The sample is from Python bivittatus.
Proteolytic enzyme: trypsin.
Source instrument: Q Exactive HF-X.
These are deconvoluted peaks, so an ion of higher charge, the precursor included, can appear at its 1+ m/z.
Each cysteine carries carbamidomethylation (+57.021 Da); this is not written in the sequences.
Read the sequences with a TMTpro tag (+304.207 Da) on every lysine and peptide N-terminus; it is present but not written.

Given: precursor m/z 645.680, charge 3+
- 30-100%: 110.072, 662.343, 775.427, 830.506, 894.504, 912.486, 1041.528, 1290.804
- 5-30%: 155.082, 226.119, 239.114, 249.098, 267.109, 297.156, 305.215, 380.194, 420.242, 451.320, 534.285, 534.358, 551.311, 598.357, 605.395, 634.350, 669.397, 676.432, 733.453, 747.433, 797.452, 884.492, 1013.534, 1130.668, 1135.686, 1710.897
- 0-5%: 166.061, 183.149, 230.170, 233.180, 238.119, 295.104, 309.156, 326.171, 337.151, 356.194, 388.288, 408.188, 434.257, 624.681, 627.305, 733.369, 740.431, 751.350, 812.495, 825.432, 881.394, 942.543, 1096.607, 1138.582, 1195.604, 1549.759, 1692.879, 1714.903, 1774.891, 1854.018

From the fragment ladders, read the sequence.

A neutral mass of 1934.018 Da follows from the precursor at m/z 645.680 with charge 3+.

y series read C-terminus first; origin at water plus a proton (19.018):
y1 451.320: +432.302 = K(+304.21)
y2 598.357: +147.037 = M(+15.99)
y3 669.397: +71.040 = A
y4 740.431: +71.034 = A
y5 797.452: +57.021 = G
y6 894.504: +97.052 = P
Last y ion to MH+: 1040.52 = a gap, left open

Reading from the N-terminal end, the b series starts at a proton (1.007):
b1 420.242: +419.235 = D with the terminal +304.21
b2 534.285: +114.043 = N
b3 662.343: +128.058 = Q
b4 775.427: +113.084 = L/I
b5 912.486: +137.059 = H
b6 1041.528: +129.042 = E
b7 1138.582: +97.054 = P
b8 1195.604: +57.022 = G

matched_peptide = DNQIHEPGAAM[Oxidation]K; calculated_mass = 1934.018 Da. The ladders do not distinguish L from I.

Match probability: 99%
Labelled peaks:
110.072: immonium H
155.082: int. PG
226.119: int. PGA
239.114: int. HE-CO
249.098: int. HE-H2O
267.109: int. HE
297.156: int. PGAA
305.215: whole tag
356.194: int. NQI
380.194: int. IHE
420.242: b1
451.320: y1
534.285: b2
534.358: y2-CH4SO
598.357: y2
605.395: y3-CH4SO
634.350: a3
662.343: b3
669.397: y3
676.432: y4-CH4SO
733.453: y5-CH4SO
740.431: y4
747.433: a4
775.427: b4
797.452: y5
830.506: y6-CH4SO
884.492: a5
894.504: y6
912.486: b5
1013.534: a6
1041.528: b6
1096.607: y8-CH4SO
1138.582: b7
1195.604: b8